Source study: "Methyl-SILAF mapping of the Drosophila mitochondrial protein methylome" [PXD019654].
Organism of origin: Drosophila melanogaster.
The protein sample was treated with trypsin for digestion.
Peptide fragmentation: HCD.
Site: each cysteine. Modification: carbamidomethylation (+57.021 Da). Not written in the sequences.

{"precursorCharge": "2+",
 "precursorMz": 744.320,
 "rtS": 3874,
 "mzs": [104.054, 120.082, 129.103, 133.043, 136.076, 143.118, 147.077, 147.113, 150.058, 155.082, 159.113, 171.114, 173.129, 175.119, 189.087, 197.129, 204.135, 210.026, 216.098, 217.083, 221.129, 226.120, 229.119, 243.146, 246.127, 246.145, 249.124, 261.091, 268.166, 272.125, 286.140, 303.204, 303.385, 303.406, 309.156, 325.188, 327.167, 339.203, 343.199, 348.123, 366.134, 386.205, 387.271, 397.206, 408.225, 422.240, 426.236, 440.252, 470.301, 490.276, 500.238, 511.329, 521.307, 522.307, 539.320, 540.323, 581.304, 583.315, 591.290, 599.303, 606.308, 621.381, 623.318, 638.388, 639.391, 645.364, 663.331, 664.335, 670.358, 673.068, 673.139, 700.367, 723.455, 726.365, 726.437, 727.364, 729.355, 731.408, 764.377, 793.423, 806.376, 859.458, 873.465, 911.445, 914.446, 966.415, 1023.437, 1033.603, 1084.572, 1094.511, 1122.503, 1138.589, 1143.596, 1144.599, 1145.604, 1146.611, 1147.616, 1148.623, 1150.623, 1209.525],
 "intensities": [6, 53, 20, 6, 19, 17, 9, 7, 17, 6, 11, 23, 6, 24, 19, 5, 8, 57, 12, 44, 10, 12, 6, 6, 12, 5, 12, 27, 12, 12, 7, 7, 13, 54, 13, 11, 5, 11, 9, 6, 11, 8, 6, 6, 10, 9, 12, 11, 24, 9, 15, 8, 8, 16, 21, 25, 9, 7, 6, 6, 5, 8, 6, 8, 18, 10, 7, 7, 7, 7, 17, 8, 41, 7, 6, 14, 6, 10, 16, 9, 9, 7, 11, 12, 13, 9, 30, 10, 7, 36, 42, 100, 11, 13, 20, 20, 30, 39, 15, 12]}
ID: VYRGDNTCGVSEM 90%
Modifications: only the fixed ones
Elemental formula: C59H94N18O23S2
Theoretical neutral mass: 1486.6181 Da
Intensity explained: 16%
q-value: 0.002
Observed mass: 1486.625 Da
Specificity: one end was not made by the enzyme
Order not fixed by the main ion series: V1-D5, N6-T7
Peak labels:
ion	m/z
b10	1122.503
a10	1094.511
b9	1023.437
y2-H2O	261.091
immonium Y	136.076
y1	150.058
b11	1209.525
y3	366.134
b7	806.376
b8	966.415
y3-H2O	348.123
immonium M	104.054
immonium C(cam)	133.043
b5	591.290